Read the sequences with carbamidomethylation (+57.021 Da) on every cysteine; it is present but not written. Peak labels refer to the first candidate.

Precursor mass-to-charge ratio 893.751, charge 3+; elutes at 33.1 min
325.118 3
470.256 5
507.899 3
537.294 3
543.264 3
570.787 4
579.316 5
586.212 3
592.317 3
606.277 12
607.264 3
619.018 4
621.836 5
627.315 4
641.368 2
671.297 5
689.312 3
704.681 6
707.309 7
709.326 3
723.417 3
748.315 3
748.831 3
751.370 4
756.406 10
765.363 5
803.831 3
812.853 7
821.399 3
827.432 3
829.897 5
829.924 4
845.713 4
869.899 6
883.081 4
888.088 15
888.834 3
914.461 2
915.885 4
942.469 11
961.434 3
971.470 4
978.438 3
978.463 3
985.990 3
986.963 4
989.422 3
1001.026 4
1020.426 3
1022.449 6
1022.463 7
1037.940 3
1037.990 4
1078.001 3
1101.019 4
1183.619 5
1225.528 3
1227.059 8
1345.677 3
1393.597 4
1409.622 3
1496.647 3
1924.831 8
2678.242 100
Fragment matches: 606.28 (y5+) | 707.31 (y6+ +T) | 1022.46 (y9+ +ESV) | 1409.62 (y13+) | 1496.65 (y14+ +S) | 748.83 (y14++) | 812.85 (y15++ +Q) | 641.37 (b5+) | 756.41 (b6+ +D) | 942.47 (b8+ +N[+0.9840]A) | 1183.62 (b10+ +LQ) | 592.32 (b10++) | 765.36 (b14++) | 986.96 (b18++) | 689.31 (y6-H2O+) | 803.83 (y15-H2O++) | 627.32 (b11-NH3++) | 978.46 (b18-NH3++) | 888.09 (p-NH3+++)
ID: VQWKVDN[+0.9840]ALQSGN[+0.9840]SQESVTEQDSK
Certainty: likely
Next best: VQWKVDN[+0.9840]ALQSGNSQ[+0.9840]ESVTEQDSK (unlikely)

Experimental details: Proteins were cut into peptides with trypsin. Data acquired on Q Exactive.